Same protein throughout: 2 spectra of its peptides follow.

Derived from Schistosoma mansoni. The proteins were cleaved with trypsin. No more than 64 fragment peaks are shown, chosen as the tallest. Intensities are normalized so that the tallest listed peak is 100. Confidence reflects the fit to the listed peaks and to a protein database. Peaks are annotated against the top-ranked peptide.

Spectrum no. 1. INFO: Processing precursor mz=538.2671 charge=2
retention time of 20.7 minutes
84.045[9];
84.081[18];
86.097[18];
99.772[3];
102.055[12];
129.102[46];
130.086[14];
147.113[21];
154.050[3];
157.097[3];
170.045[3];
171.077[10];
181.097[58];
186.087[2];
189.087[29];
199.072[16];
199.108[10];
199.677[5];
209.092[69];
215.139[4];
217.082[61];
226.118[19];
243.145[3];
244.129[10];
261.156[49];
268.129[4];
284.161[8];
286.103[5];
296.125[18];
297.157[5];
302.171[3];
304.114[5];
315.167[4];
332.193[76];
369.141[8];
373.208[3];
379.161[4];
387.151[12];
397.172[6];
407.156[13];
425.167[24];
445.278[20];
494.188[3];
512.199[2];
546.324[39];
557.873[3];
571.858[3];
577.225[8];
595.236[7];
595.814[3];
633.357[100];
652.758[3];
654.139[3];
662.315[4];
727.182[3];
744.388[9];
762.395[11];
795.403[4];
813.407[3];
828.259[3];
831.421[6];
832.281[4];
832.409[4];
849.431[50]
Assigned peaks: 147.113 y1 +K, 261.156 y2 +N, 332.193 y3 +A, 445.278 y4 +I, 546.324 y5 +T, 633.357 y6 +S, 762.395 y7 +E, 849.431 y8 +S, 129.102 y1-H2O, 130.086 y1-NH3, 243.145 y2-H2O, 244.129 y2-NH3, 315.167 y3-NH3, 744.388 y7-H2O, 831.421 y8-H2O, 832.409 y8-NH3, 209.092 b2-H2O, 296.125 b3-H2O, 425.167 b4-H2O, 512.199 b5-H2O, 102.055 a1, 199.108 a2, 171.077 int ST-H2O, 186.087 int AN, 189.087 int ST, 199.072 int SE-H2O, 215.139 int TI, 217.082 int SE, 284.161 int STI-H2O, 286.103 int SES-H2O, 302.171 int STI, 304.114 int SES, 373.208 int STIA, 84.045 Imm-E-H2O, 84.081 Imm-K-NH3, 86.097 Imm-L/I
Rank 1: EPSESTIANK, 99%

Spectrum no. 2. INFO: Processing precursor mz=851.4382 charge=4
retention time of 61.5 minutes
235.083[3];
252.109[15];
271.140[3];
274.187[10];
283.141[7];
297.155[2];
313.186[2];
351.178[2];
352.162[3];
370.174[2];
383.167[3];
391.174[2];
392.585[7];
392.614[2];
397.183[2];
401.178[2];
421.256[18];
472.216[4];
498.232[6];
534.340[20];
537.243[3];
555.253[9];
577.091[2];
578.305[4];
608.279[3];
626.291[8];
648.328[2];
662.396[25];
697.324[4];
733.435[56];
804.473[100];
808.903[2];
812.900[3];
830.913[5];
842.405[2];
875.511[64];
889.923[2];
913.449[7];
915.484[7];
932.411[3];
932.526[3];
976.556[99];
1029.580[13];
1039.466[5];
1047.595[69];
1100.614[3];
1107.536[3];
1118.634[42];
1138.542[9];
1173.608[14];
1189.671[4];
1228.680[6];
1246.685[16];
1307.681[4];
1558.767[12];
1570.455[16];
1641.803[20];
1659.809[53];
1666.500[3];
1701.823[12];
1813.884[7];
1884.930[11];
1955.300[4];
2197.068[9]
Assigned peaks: 274.187 y2 +VR, 421.256 y3 +F, 534.340 y4 +L, 662.396 y5 +Q, 733.435 y6 +A, 804.473 y7 +A, 875.511 y8 +A, 976.556 y9 +T, 1047.595 y10 +A, 1118.634 y11 +A, 1189.671 y12 +A, 1246.685 y13 +G, 252.109 b2 +HN, 351.178 b3 +V, 578.305 b5 +NL, 1173.608 b10, 1558.767 b14, 1659.809 b15 +T, 1813.884 b17 +PG, 1884.930 b18 +A, 1107.536 b23++, 1029.580 y10-H2O, 1100.614 y11-H2O, 1228.680 y13-H2O, 235.083 b2-NH3, 1641.803 b15-H2O, 271.140 int AAQ, 283.141 int PGAG, 313.186 int AQL, 370.174 int NTPG
Rank 1: HNVNLLNRPDGVDNTPGAGSGAGAAATAAAQLFVR, 99%

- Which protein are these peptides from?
  ANK_REP_REGION domain-containing protein (A0A3Q0KJ74).

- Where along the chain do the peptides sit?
  HNVNLLNRPDGVDNTPGAGSGAGAAATAAAQLFVR (202-236), EPSESTIANK (237-246).

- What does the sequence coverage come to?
  45 of the 685 residues, or 7%.